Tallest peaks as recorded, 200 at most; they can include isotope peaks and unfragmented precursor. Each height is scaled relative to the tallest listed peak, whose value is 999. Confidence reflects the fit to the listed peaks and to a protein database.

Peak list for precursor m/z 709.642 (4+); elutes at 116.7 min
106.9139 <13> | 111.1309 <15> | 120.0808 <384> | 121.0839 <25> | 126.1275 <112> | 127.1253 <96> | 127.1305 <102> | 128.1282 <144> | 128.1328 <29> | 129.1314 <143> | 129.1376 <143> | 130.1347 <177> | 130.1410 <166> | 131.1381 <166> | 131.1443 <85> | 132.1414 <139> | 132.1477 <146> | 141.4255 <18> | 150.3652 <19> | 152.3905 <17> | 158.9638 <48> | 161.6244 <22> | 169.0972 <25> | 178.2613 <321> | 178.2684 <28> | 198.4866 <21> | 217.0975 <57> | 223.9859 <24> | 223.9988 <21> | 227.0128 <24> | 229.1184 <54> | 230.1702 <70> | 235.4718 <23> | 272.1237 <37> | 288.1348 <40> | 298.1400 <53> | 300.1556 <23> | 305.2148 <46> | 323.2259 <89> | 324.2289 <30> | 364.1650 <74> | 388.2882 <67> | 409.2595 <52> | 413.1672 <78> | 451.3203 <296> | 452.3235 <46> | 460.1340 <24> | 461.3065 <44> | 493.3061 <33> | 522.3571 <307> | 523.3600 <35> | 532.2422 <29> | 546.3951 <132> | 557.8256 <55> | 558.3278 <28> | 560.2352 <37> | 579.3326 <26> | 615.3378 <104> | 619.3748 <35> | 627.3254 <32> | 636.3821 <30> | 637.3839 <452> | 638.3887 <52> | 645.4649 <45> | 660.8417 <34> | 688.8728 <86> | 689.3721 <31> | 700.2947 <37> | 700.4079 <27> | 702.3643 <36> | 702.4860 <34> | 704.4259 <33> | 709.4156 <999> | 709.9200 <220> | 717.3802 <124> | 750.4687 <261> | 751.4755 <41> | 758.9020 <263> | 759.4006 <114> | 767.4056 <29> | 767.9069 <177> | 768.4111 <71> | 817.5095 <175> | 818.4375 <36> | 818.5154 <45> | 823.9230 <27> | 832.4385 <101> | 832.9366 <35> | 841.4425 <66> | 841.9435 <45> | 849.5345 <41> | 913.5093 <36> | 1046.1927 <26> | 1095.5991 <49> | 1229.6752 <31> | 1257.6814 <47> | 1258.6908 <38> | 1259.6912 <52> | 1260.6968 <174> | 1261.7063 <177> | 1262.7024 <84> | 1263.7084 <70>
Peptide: IK[TMTpro]VGDPAEDFGTFFSAVIDAK[TMTpro]
Confidence: near certain, 99%
Chemical formula: C119[13C]14H205N25[15N]4O38
Calculated mass: 2834.5351 Da
Explained intensity: 63%
Taxon: Mus musculus
Measured neutral mass: 2834.539 Da
Labelled peaks: 451.3203 is y1, 522.3571 is y2, 637.3839 is y3, 750.4687 is y4, 849.5345 is y5, 546.3951 is b2, 645.4649 is b3, 702.4860 is b4, 817.5095 is b5, 409.2595 is b5++, 493.3061 is b7++, 557.8256 is b8++, 1229.6752 is b9, 615.3378 is b9++, 688.8728 is b10++, 717.3802 is b11++, 767.9069 is b12++, 841.4425 is b13++, 619.3748 is y3-H2O, 758.9020 is b12-H2O++, 832.4385 is b13-H2O++, 169.0972 is internal PA, 229.1184 is internal ID, 272.1237 is internal VGD, 298.1400 is internal PAE, 300.1556 is internal IDA, 413.1672 is internal DPAE, 560.2352 is internal PAEDF, 704.4259 is internal K[TMTpro]VGD, 120.0808 is F immonium, 305.2148 is intact tag, 126.1275 is tag reporter, 127.1253 is tag reporter, 127.1305 is tag reporter, 128.1282 is tag reporter, 128.1328 is tag reporter, 129.1314 is tag reporter, 129.1376 is tag reporter, 130.1347 is tag reporter, 130.1410 is tag reporter, 131.1381 is tag reporter, 131.1443 is tag reporter, 132.1414 is tag reporter, 132.1477 is tag reporter, 121.0839 is F immonium iso1, 452.3235 is y1 iso1, 523.3600 is y2 iso1, 558.3278 is b8++ iso1, 638.3887 is y3 iso1, 689.3721 is b10++ iso1, 751.4755 is y4 iso1, 759.4006 is b12-H2O++ iso1, 768.4111 is b12++ iso1, 818.5154 is b5 iso1, 832.9366 is b13-H2O++ iso1, 841.9435 is b13++ iso1

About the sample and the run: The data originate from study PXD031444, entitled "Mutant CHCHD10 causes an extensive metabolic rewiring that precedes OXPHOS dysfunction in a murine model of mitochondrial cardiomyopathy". The origin of the sample is Mus musculus. Sample details: material: heart. Enzyme used for proteolysis: trypsin. These are HCD spectra acquired on Orbitrap Fusion Lumos.